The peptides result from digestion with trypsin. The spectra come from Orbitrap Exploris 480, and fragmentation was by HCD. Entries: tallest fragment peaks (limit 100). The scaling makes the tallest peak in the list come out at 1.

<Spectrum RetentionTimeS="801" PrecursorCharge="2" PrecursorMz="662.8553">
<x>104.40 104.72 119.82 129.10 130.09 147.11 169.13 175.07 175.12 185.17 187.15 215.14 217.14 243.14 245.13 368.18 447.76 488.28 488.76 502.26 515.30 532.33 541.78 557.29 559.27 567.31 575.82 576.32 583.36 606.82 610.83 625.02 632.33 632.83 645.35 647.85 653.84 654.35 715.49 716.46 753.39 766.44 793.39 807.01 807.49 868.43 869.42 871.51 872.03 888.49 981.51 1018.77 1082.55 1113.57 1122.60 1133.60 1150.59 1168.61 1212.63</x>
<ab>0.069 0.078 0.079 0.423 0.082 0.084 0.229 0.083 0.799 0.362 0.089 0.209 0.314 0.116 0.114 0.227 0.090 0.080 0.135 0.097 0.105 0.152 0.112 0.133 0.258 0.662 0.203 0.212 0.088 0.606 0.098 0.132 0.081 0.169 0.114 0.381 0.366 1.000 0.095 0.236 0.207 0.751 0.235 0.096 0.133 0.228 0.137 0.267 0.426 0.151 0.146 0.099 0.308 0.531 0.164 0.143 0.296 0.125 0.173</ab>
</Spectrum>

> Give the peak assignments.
[(175.12, "y1"), (532.33, "y4"), (766.44, "y6"), (575.82, "y9²⁺"), (175.07, "b2"), (559.27, "b5"), (793.39, "b7"), (502.26, "b9²⁺"), (1150.59, "b10"), (515.30, "y4-NH3"), (1133.60, "y9-NH3"), (567.31, "y9-NH3²⁺"), (610.83, "y10-NH3²⁺"), (1122.60, "a10"), (488.28, "int RPHP"), (576.32, "y9²⁺ M+1")]

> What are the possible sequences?
SSPMRPHPLFR, good, 95%

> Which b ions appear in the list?
b2, b5, b7, b9 and b10.